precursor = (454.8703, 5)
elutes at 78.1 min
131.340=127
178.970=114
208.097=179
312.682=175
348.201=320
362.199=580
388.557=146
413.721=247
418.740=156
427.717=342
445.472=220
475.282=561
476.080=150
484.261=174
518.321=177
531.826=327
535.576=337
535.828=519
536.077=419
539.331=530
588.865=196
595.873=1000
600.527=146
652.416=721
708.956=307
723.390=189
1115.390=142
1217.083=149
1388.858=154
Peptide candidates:
- MALRTSGHLLLGVVRIYSRK: weak, 60%
Measured neutral mass: 2269.315 Da
Matched peaks: 427.717 = b8++, 484.261 = b9++, 539.331 = y9++, 595.873 = y10++, 652.416 = y11++, 708.956 = y12++

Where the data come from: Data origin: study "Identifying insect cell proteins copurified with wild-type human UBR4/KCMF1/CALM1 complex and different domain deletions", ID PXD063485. The sample comes from Trichoplusia ni. Conditions of this sample: strain: High Five cells; material: purified recombinant human UBR4/KCMF1/CALM1 complex with copurified insect proteins; extract: HisTrap affinity and size-exclusion purification. Digestion enzyme: trypsin. MS instrument: Orbitrap Exploris 480 | fragmentation: HCD.